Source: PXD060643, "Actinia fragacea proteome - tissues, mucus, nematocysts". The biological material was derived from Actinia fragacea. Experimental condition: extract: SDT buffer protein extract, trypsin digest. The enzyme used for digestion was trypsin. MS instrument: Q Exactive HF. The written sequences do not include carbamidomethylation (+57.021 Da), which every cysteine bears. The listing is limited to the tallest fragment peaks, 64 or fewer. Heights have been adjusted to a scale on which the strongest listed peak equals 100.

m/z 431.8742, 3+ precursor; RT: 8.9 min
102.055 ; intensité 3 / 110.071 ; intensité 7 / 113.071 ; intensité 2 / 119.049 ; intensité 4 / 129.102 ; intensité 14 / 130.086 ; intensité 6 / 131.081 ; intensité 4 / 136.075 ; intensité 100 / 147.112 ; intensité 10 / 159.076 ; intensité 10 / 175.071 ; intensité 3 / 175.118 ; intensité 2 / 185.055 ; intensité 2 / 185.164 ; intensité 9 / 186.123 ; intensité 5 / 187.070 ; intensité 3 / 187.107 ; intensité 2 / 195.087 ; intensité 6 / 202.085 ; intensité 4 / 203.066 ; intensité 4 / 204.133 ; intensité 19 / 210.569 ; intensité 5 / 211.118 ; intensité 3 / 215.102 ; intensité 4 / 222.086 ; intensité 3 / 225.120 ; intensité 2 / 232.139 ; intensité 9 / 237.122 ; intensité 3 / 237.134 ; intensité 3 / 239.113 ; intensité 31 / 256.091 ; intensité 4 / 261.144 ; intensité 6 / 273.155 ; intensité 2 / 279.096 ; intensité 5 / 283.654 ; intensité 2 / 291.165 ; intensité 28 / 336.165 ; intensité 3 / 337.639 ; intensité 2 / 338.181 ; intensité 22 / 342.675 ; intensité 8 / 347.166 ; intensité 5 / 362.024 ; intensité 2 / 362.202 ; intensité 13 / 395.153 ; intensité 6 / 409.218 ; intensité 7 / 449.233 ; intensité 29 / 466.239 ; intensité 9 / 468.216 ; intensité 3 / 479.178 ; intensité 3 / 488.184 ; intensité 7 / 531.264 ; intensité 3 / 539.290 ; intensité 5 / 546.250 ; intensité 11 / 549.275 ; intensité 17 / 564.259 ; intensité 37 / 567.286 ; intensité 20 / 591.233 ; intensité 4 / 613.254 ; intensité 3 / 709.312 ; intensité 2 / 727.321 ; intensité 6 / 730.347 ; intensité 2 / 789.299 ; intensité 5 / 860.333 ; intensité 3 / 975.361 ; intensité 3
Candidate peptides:
1) THVAGTYDSASGK 99%
Modifications: none | Elemental formula: C54H84N16O21 | Theoretical neutral mass: 1292.5997 Da | Error: +0.8 ppm | Backbone bonds with an ion: 11 of 12 | From protein: Uncharacterized protein LOC116289442 (LOC116289442, A0A6P8H761) | Termini: one end was not made by the enzyme | Order not shown by the fragments: T1-H2
Fragment assignments:
110.071 → imm. H
129.102 → y1-H2O
130.086 → y1-NH3
131.081 → int(GT-CO)
136.075 → imm. Y
147.112 → y1
159.076 → int(GT)
175.071 → int(DS-CO)
185.055 → int(DS-H2O)
186.123 → y2-H2O
187.107 → y2-NH3
203.066 → int(DS)
204.133 → y2
211.118 → a2
225.120 → y5(2+)
237.134 → int(HV)
239.113 → b2
273.155 → y3-H2O
279.096 → int(YD)
291.165 → y3
338.181 → b3
362.202 → y4
409.218 → b4
449.233 → y5
466.239 → b5
539.290 → a6
546.250 → y6-H2O
549.275 → b6-H2O
564.259 → y6
567.286 → b6
709.312 → y7-H2O
727.321 → y7
730.347 → b7